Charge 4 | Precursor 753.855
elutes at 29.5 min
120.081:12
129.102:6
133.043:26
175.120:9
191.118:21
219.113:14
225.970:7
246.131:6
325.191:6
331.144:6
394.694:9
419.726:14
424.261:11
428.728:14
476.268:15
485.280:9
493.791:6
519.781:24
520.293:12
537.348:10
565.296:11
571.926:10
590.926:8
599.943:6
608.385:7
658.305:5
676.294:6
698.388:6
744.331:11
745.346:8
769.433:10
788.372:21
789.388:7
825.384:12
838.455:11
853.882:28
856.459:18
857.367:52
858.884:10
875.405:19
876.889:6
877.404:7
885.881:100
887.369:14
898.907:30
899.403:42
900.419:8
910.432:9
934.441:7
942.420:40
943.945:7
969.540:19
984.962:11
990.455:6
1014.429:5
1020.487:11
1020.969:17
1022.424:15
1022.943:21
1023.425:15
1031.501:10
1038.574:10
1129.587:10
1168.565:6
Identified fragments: 175.12 is y(1) +R, 788.37 is y(7), 394.69 is y(7)^2, 875.41 is y(8) +S, 1031.50 is y(10) +GV, 1168.57 is y(11) +H, 658.31 is y(12)^2 +M[+15.9949], 744.33 is y(14)^2 +GD, 857.37 is y(16)^2 +PE, 571.93 is y(16)^3, 885.88 is y(17)^2 +G, 590.93 is y(17)^3, 942.42 is y(18)^2 +I, 1022.42 is y(19)^2 +C[+57.0215], 698.39 is b(7), 769.43 is b(8) +A, 856.46 is b(9) +S, 428.73 is b(9)^2, 969.54 is b(10) +L, 485.28 is b(10)^2, 1129.59 is b(11) +C[+57.0215], 565.30 is b(11)^2, 853.88 is y(17)-CH4SO^2, 876.89 is y(17)-H2O^2, 910.43 is y(18)-CH4SO^2, 838.46 is b(9)-H2O, 419.73 is b(9)-H2O^2, 476.27 is b(10)-H2O^2, 331.14 is int. C[+57.0215]IG, 133.04 is imm. C(cam)
Call: [+57.0215]-TSGKPVAASLC[+57.0215]IGPEGDM[+15.9949]HGVSPGEC[+57.0215]AVR
Probability: 0.35
Alternatives: TSGK[+57.0215]PVAASLC[+57.0215]IGPEGDM[+15.9949]HGVSPGEC[+57.0215]AVR, probability 0.15
Positional isomers that this scan does not fully resolve.
Observed mass: 3011.391 Da

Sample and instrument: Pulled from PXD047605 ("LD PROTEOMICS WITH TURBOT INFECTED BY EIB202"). Derived from Scophthalmus maximus. The sample: material: liver lipid droplets; time: 48 hours post-injection; treatment: PBS injection (control). The peptides result from digestion with trypsin. Instrument = Q Exactive HF; fragmentation = HCD.